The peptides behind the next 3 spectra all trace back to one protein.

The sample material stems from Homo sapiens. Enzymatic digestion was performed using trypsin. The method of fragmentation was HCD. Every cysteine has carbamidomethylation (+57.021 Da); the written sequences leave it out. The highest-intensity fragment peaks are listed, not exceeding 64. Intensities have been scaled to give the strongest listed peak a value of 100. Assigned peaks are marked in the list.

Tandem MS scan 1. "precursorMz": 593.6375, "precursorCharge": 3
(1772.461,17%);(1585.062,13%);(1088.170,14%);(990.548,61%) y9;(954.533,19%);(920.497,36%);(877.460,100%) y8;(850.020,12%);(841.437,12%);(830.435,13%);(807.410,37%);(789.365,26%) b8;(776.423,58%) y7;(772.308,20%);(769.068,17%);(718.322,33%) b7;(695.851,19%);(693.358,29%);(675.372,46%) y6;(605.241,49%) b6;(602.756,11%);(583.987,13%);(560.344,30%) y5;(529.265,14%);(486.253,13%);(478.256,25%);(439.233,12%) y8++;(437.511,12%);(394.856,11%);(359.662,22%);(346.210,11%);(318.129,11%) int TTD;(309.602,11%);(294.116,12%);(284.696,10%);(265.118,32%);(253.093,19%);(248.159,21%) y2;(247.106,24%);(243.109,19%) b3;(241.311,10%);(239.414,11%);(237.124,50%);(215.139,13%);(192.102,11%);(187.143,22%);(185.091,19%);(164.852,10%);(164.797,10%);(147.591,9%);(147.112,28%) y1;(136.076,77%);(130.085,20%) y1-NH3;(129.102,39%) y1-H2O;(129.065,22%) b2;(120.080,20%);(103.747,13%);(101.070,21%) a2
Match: AGNQSM(ox)IALTTDLQATK
Estimated probability: 99%

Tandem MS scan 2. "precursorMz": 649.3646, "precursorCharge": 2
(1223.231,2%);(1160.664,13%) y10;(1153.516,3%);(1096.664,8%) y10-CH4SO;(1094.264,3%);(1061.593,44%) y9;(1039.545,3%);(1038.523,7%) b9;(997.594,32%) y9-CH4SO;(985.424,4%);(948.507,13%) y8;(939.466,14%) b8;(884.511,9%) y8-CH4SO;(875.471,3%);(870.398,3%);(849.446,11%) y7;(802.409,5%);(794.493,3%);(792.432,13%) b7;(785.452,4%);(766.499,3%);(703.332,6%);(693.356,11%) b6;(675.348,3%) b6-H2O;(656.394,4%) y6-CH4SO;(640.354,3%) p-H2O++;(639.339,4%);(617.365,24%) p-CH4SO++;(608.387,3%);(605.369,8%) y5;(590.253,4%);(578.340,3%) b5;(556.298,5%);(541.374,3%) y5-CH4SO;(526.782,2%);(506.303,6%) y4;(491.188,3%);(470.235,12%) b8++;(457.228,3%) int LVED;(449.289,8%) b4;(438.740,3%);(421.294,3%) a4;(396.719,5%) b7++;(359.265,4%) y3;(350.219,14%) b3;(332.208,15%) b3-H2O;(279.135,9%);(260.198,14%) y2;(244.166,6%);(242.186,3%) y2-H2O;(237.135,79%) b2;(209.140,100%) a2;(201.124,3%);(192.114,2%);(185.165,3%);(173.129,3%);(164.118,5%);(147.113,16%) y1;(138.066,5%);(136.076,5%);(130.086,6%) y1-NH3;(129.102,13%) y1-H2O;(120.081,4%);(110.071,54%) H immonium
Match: HVLVEDVM(ox)VLK
Estimated probability: 99%

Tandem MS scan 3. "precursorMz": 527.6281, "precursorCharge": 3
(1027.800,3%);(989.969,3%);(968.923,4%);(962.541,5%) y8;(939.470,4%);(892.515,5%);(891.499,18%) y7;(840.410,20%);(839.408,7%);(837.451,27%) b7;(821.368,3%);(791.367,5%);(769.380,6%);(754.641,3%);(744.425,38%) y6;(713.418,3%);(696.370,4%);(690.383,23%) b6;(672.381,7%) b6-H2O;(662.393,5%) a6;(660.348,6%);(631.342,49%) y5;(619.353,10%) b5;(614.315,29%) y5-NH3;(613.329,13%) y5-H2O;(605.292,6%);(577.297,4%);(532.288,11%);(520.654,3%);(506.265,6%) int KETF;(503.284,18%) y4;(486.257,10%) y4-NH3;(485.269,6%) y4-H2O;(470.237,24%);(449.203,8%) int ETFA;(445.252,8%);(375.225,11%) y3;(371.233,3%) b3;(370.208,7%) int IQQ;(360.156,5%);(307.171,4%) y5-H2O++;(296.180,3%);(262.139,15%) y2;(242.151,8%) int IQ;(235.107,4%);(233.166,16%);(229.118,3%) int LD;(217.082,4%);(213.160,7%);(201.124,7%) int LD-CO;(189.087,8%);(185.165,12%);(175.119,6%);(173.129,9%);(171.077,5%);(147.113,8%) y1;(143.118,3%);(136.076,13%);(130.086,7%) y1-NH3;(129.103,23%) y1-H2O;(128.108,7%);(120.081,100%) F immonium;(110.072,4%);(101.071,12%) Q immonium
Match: LKETFAFIQQLDK
Estimated probability: 99%

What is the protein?
Nesprin-2 (SYNE2, Q8WXH0).